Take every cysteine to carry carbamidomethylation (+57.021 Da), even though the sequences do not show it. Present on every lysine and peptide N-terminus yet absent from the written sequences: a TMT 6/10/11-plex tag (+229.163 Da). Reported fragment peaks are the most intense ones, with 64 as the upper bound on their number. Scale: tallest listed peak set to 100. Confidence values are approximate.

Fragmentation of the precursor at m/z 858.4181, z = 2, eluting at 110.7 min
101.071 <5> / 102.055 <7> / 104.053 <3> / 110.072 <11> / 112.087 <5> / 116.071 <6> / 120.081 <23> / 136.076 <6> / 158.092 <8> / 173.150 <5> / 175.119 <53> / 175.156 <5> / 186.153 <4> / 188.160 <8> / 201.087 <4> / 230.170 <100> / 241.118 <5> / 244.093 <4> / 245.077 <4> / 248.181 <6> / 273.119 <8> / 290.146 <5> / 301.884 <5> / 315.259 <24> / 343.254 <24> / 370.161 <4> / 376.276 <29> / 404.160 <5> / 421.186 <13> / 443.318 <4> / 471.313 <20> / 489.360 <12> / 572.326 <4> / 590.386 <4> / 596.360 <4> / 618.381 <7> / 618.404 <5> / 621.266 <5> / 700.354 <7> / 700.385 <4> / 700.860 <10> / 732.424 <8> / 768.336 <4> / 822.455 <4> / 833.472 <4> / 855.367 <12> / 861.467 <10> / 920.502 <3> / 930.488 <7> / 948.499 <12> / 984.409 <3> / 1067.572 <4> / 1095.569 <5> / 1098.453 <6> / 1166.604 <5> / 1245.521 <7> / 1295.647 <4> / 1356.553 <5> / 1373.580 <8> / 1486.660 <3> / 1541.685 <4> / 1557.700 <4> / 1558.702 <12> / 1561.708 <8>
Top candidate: IQFNESFAEMN[+0.9840]R (prob. 0.99)
Modified residues: deamidation on N11 | Elemental formula: C72[13C]4H115N18[15N]O24S | Calculated monoisotopic mass: 1714.8188 Da | Bonds covered: 11 of 11 | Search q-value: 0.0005 | Protein match: Cytochrome c oxidase subunit 4 isoform 1, mitochondrial (Cox4i1, P19783) | Location: 84-95 | Order not shown by the fragments: none
Annotated peaks: 175.119 -> y1; 290.146 -> y2; 421.186 -> y3; 621.266 -> y5; 768.336 -> y6; 855.367 -> y7; 984.409 -> y8; 1098.453 -> y9; 1245.521 -> y10; 1373.580 -> y11; 343.254 -> b1; 471.313 -> b2; 618.381 -> b3; 732.424 -> b4; 861.467 -> b5; 948.499 -> b6; 1095.569 -> b7; 1166.604 -> b8; 1295.647 -> b9; 158.092 -> y1-NH3; 273.119 -> y2-NH3; 404.160 -> y3-NH3; 1356.553 -> y11-NH3; 930.488 -> b6-H2O; 315.259 -> a1; 443.318 -> a2; 590.386 -> a3; 833.472 -> a5; 920.502 -> a6; 1067.572 -> a7; 201.087 -> internal AE; 244.093 -> internal NE; 101.071 -> immonium Q; 102.055 -> immonium E; 104.053 -> immonium M; 112.087 -> immonium R-NH3; 120.081 -> immonium F; 230.170 -> intact tag

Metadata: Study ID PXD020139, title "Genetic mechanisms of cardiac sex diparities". Sample organism: Mus musculus. Experimental condition: material: heart; mixed conditions: sexes and strains or genotypes in one TMT set; fraction: 3. Digested with trypsin. The instrument in this experiment was Q Exactive HF; ions were fragmented by HCD.